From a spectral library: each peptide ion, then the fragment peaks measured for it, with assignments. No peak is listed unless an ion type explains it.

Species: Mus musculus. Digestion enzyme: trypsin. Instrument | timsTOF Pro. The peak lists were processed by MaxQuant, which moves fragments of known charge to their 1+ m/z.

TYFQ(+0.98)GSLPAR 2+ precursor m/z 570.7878
237.123 | 35 (a2)
265.117 | 38 (b2)
343.210 | 36 (y3)
387.186 | 189 (internal-Q(+0.98)GSL)
456.295 | 39 (y4)
541.233 | 66 (b4)
543.327 | 62 (y5)
600.344 | 546 (y6)
685.284 | 41 (b6)
711.378 | 35 (y7-H2O)
729.387 | 558 (y7)
780.359 | 79 (b7-H2O)
876.459 | 999 (y8)
Certainty: 99%

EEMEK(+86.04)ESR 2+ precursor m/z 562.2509
259.093 | 30 (b2)
262.150 | 32 (y2)
372.121 | 76 (b3-H2O)
390.128 | 31 (b3)
391.194 | 197 (y3)
475.218 | 52 (internal-MEK(+86.04))
501.159 | 99 (b4-H2O)
587.309 | 98 (y4-H2O)
605.323 | 331 (y4)
715.294 | 130 (b5-H2O)
716.361 | 97 (y5-H2O)
734.367 | 228 (y5)
844.346 | 49 (b6-H2O)
847.390 | 40 (y6-H2O)
865.408 | 561 (y6)
1123.499 | 999 (p)
Certainty: 90%